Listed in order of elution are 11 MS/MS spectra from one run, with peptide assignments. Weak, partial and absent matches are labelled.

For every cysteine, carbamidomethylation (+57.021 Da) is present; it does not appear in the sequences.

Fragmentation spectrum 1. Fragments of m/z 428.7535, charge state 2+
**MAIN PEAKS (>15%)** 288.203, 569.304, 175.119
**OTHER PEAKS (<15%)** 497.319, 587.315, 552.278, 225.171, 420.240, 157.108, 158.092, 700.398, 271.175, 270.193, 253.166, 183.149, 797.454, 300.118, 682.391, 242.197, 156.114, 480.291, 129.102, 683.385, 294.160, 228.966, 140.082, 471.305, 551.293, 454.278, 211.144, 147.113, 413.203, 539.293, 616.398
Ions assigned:
- y1 +R, 175.119
- y2 +L, 288.203
- b4, 454.278
- b5 +D, 569.304
- b6 +L, 682.391
- y1-H2O, 157.108
- y1-NH3, 158.092
- y2-H2O, 270.193
- y2-NH3, 271.175
- b5-H2O, 551.293
- b5-NH3, 552.278
- precursor-NH3^2, 420.240
- int(IP-CO), 183.149
- int(IP), 211.144
Potential peptides:
#1 SIPRDLR | weak

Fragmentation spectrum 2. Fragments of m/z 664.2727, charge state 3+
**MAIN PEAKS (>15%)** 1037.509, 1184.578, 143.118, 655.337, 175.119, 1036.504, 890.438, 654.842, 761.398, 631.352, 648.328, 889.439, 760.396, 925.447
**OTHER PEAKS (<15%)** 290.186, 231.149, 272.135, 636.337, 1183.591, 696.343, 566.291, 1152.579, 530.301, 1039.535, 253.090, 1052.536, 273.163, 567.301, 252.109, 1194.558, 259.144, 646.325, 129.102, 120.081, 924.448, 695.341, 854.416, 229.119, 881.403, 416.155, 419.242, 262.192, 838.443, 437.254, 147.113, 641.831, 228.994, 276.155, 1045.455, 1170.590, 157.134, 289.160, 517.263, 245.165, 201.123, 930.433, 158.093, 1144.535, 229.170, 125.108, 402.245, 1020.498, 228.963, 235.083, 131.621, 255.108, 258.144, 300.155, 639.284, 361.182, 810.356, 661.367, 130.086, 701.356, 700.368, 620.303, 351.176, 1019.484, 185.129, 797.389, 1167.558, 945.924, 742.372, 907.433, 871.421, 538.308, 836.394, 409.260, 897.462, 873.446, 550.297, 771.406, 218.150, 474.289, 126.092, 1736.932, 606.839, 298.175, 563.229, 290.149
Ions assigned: none
Potential peptides: no confident match

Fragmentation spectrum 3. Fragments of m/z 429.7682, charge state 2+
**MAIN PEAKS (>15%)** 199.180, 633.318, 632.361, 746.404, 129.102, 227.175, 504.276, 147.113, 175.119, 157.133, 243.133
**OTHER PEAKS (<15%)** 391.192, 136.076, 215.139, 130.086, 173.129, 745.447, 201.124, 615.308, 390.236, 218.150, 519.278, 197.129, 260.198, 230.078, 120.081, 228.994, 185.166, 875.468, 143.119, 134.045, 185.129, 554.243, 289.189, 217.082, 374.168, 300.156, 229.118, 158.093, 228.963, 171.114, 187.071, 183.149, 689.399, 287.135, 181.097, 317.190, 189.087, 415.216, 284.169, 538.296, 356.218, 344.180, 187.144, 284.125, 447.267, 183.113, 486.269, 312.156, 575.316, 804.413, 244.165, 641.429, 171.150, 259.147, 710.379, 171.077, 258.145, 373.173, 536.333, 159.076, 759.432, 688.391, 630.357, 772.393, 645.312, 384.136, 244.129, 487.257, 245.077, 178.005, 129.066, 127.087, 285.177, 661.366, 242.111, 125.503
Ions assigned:
- y1 +K, 147.113
- y2 +A, 218.150
- y3 +A, 289.189
- y4 +T, 390.236
- y5 +E, 519.278
- y6 +L, 632.361
- y7 +I, 745.447
- b2 +LI, 227.175
- y1-H2O, 129.102
- y1-NH3, 130.086
- y2-NH3, 201.124
- a2, 199.180
- int(TAA), 244.129
- int(LET), 344.180
- int(ILE), 356.218
- int(ETAA), 373.173
- int(LETA), 415.216
Potential peptides:
#1 LILETAAK | very strong
PTMs: none
Explained intensity: 39%
Bond coverage: 7 of 7

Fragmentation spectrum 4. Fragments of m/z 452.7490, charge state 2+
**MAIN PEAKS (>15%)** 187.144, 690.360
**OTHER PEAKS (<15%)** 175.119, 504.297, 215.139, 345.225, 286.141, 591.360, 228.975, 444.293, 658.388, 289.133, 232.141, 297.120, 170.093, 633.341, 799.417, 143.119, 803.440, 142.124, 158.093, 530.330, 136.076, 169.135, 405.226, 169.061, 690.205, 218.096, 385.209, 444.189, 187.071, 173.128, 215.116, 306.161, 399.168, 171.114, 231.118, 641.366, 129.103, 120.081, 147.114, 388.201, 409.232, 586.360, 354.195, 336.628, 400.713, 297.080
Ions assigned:
- y1 +R, 175.119
- y2 +M, 306.161
- y3 +V, 405.226
- y4 +V, 504.297
- y5 +E, 633.341
- y6 +G, 690.360
- y7 +I, 803.440
- b2 +TI, 215.139
- y1-NH3, 158.093
- y2-NH3, 289.133
- y3-NH3, 388.201
- a2, 187.144
- int(IG-CO), 143.119
- int(GE-H2O), 169.061
- int(IG), 171.114
- int(GE), 187.071
- int(VM), 231.118
- int(GEV), 286.141
- int(GEVV), 385.209
Potential peptides:
#1 TIGEVVMR | very strong
PTMs: none
Explained intensity: 75%
Bond coverage: 7 of 7

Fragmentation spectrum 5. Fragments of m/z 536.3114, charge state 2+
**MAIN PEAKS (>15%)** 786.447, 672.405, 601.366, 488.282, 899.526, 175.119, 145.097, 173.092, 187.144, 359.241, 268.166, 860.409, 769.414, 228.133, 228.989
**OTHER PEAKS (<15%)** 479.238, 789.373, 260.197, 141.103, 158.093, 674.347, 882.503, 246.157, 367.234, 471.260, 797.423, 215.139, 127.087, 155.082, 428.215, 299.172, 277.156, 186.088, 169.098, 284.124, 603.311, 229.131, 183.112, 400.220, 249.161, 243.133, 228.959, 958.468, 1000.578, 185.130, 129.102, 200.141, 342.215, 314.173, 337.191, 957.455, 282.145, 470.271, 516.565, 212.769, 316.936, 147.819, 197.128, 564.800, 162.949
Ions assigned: none
Potential peptides: no reliable match

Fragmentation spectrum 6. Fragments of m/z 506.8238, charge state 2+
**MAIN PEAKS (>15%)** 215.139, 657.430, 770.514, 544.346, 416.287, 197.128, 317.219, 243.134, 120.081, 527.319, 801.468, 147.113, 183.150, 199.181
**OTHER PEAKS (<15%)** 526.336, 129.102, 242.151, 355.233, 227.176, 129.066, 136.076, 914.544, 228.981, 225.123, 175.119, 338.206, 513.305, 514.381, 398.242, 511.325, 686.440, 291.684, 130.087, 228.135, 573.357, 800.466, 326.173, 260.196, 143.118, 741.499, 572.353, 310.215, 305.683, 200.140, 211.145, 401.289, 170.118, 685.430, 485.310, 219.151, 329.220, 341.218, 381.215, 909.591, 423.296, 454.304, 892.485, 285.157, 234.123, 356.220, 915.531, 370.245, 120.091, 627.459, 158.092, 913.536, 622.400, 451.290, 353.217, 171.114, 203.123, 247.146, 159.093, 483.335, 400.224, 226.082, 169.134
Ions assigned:
- y1 +K, 147.113
- y2 +L, 260.196
- y3 +G, 317.219
- y4 +V, 416.287
- y5 +Q, 544.346
- y6 +I, 657.430
- y6^2, 329.220
- y7 +I, 770.514
- b2 +EI, 243.134
- b3 +I, 356.220
- y1-H2O, 129.102
- y1-NH3, 130.087
- y5-NH3, 527.319
- b2-H2O, 225.123
- b3-H2O, 338.206
- b4-H2O, 451.290
- a2, 215.139
- int(GL-CO), 143.118
- int(GL), 171.114
- int(II-CO), 199.181
- int(QV-CO), 200.140
- int(II), 227.176
- int(QV), 228.135
- int(IQ), 242.151
- int(QVG), 285.157
- int(IQV), 341.218
- int(IIQ), 355.233
- int(IQVG), 398.242
- int(IIQV), 454.304
Potential peptides:
#1 EIIIQVGLK | very strong
PTMs: none
Explained intensity: 64%
Bond coverage: 7 of 8

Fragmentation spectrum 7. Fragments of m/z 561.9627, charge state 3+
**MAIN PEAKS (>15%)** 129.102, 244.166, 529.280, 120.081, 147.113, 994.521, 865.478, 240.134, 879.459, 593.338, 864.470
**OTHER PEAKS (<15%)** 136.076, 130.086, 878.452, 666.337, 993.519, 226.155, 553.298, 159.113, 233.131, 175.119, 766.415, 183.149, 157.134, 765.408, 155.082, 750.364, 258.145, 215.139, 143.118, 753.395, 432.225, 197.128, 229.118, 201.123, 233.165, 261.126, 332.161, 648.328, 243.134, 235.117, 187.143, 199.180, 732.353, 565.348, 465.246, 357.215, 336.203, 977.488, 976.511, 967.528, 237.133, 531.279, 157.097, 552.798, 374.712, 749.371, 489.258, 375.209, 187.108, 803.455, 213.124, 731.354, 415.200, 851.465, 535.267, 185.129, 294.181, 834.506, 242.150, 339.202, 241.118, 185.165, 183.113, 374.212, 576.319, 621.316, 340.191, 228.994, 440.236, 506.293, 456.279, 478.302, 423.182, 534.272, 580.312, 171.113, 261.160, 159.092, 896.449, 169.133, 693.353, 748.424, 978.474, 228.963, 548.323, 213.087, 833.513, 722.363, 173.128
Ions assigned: none
Potential peptides: no reliable match

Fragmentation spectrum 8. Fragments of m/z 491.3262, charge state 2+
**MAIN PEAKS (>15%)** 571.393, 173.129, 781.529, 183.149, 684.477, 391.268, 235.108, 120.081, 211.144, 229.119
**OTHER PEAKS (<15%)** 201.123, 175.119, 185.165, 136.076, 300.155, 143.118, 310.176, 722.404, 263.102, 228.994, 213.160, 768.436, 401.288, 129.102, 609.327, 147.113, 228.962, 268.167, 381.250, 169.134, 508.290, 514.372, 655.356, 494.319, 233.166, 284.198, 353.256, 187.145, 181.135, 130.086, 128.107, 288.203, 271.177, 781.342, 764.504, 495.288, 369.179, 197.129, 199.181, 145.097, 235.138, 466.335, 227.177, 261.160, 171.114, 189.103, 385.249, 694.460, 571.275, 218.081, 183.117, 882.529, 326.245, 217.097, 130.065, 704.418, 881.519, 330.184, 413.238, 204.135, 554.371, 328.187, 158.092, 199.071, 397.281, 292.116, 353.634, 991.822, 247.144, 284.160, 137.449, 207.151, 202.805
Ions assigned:
- y1 +R, 175.119
- y2 +L, 288.203
- y3 +L, 401.288
- y4 +L, 514.372
- y5 +G, 571.393
- y6 +L, 684.477
- y7 +P, 781.529
- y7^2, 391.268
- b2 +SI, 201.123
- y1-NH3, 158.092
- y2-NH3, 271.177
- y5-NH3, 554.371
- y7-NH3, 764.504
- a2, 173.129
- int(LG-CO), 143.118
- int(LG), 171.114
- int(IP-CO), 183.149
- int(LL-CO), 199.181
- int(IP), 211.144
- int(LL), 227.177
- int(PLG), 268.167
- int(LGL), 284.198
- int(IPLG), 381.250
- int(LGLL), 397.281
Potential peptides:
#1 SIPLGLLLR | very strong
PTMs: none
Explained intensity: 65%
Bond coverage: 7 of 8

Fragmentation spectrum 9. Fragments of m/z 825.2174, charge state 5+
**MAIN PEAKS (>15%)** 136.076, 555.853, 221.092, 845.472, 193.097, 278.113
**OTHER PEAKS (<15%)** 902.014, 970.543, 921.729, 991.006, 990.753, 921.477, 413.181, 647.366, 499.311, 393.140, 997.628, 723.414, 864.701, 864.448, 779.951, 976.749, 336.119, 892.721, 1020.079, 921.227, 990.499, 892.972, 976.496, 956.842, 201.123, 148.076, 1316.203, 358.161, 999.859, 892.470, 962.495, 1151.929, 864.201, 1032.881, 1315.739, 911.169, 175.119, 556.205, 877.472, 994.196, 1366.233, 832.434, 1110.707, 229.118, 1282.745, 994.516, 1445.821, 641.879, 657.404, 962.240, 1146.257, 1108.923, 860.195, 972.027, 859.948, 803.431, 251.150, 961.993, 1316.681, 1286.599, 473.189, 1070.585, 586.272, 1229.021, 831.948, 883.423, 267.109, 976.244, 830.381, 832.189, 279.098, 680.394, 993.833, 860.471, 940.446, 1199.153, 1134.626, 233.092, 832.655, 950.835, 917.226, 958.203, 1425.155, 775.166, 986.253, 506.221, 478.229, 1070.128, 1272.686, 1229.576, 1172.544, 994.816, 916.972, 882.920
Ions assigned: none
Potential peptides: unassigned

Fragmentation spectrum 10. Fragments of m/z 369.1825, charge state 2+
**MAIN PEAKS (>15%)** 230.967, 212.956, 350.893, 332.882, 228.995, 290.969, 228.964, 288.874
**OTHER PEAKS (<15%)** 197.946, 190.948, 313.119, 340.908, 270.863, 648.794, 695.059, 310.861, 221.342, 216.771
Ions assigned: none
Potential peptides: unidentified

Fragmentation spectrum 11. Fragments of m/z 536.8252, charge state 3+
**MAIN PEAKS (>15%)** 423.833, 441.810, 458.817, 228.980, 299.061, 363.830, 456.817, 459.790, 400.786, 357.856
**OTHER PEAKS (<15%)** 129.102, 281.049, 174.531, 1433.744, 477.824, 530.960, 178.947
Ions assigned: none
Potential peptides: no peptide assigned

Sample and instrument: Conditions of this sample: organism: Metallosphaera javensis; material: whole cells; treatment: none (host monoculture). Protein digestion was performed with trypsin. These are HCD spectra acquired on Orbitrap Exploris 480.